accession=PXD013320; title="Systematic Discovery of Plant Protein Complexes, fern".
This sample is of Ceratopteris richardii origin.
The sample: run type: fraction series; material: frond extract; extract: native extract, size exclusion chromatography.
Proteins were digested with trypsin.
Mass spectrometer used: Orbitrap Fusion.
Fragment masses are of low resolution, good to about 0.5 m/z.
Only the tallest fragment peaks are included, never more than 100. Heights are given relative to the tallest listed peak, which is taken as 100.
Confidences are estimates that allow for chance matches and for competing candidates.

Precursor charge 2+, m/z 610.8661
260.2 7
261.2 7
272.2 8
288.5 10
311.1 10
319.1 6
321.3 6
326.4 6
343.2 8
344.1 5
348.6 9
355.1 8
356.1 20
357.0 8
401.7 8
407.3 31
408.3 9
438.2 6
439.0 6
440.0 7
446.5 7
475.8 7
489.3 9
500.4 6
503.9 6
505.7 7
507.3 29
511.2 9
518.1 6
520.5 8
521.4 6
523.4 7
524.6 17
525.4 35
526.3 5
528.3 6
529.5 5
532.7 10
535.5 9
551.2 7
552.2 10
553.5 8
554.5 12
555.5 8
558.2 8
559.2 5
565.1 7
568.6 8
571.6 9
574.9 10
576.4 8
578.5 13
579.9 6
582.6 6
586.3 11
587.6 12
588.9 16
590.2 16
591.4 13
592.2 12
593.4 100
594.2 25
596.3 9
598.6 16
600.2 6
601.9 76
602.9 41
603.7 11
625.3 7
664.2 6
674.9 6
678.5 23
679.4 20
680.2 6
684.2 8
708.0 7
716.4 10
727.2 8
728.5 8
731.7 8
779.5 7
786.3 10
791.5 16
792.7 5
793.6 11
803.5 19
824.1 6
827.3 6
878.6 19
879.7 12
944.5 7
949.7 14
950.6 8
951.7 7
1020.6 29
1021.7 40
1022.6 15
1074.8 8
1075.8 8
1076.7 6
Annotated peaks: 260.2: y2+; 407.3: y3+; 520.5: y4+; 678.5: y6+; 791.5: y7+; 878.6: y8+; 949.7: y9+; 1020.6: y10+; 272.2: b3+; 343.2: b4+; 1074.8: b11+; 525.4: b6-H2O+; 601.9: precursor-H2O++; 408.3: y3+ 13C; 526.3: b6-H2O+ 13C; 792.7: y7+ 13C; 879.7: y8+ 13C; 950.6: y9+ 13C
Suggested sequence: SIAASLASLFLK - near certain
Modified residues: none
Calculated mass: 1219.7176 Da
Measured neutral mass: 1219.718 Da